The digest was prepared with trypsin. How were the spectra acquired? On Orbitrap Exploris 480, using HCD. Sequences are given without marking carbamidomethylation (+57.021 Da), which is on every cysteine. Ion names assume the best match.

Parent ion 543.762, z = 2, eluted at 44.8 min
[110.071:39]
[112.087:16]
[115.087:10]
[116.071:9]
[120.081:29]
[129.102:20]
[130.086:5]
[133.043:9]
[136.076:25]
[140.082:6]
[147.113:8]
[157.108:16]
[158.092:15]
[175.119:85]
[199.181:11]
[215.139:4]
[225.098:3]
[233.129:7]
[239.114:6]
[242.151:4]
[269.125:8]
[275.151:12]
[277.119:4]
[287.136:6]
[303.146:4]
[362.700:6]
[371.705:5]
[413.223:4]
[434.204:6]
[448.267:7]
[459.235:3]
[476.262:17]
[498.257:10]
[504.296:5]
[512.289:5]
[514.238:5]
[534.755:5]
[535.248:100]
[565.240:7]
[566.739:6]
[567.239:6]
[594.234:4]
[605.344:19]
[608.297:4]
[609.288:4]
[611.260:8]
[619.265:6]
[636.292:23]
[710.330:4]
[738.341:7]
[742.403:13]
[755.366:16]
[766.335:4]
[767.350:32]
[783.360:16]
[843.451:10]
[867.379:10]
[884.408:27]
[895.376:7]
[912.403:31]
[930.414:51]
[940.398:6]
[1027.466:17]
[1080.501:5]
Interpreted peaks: 175.119 = y1 +R, 611.260 = y4 +CFE, 710.330 = y5 +V, 767.350 = y6 +G, 930.414 = y7 +Y, 476.262 = b4, 636.292 = b5 +C, 783.360 = b6 +F, 912.403 = b7 +E, 157.108 = y1-H2O, 158.092 = y1-NH3, 287.136 = y2-NH3, 434.204 = y3-NH3, 594.234 = y4-NH3, 303.146 = b2-NH3, 459.235 = b4-NH3, 619.265 = b5-NH3, 766.335 = b6-NH3, 895.376 = b7-NH3, 448.267 = a4, 608.297 = a5, 755.366 = a6, 884.408 = a7, 534.755 = prec-H2O++, 535.248 = prec-NH3++, 277.119 = int FE, 112.087 = R-NH3 immonium, 120.081 = F immonium, 133.043 = C(cam) immonium, 136.076 = Y immonium
Top hit: RYGVCFER 99%
Formula: C47H71N15O13S; Theoretical neutral mass: 1085.5076 Da; Share of listed intensity explained: 66%; Bonds covered: 7 of 7; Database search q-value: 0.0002; Order taken from the database: none